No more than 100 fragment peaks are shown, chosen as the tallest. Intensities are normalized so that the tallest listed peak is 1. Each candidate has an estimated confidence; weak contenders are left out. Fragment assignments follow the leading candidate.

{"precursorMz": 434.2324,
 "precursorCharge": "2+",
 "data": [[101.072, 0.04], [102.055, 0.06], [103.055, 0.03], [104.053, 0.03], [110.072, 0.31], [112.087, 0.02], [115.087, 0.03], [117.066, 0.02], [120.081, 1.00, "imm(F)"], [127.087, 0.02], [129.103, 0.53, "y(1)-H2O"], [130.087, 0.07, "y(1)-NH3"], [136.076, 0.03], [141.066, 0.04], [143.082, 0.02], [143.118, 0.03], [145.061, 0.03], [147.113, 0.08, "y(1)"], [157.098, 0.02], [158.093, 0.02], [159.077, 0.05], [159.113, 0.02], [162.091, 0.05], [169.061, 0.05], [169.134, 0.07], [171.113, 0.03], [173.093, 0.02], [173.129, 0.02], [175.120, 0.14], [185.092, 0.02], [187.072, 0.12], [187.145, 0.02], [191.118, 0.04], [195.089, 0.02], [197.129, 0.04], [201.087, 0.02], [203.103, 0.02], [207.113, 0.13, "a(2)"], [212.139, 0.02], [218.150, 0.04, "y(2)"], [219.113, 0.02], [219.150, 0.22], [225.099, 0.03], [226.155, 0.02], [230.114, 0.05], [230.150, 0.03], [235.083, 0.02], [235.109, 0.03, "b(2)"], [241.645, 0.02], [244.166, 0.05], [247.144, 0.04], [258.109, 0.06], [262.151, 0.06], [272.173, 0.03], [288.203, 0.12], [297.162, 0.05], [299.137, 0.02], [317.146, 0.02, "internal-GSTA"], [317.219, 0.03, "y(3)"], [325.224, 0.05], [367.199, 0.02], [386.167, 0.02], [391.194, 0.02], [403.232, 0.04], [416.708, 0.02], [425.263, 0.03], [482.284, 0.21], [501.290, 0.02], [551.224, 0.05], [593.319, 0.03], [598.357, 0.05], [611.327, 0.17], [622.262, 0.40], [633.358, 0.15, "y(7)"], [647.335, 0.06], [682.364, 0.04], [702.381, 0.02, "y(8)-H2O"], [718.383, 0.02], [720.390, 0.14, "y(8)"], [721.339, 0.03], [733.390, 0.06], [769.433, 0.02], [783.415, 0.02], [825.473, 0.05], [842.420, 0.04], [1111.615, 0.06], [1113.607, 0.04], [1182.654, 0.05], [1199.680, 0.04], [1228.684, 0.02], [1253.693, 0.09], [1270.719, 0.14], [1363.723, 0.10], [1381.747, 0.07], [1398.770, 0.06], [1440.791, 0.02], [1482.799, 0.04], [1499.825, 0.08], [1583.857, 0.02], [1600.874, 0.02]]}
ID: FSGSTAVAK
Confidence: 98%
Mods: none | Calculated mass: 866.4498 Da | Precursor error: +0.5 ppm | Observed mass: 866.450 Da

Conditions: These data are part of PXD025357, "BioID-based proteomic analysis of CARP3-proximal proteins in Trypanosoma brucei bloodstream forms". Sample source (organism): Trypanosoma brucei. Sample details: material: cells; time: bloodstream form. Protein cleavage by trypsin. Spectrometer: Q Exactive. Fragments with a clear isotope pattern were recalculated as singly charged ions.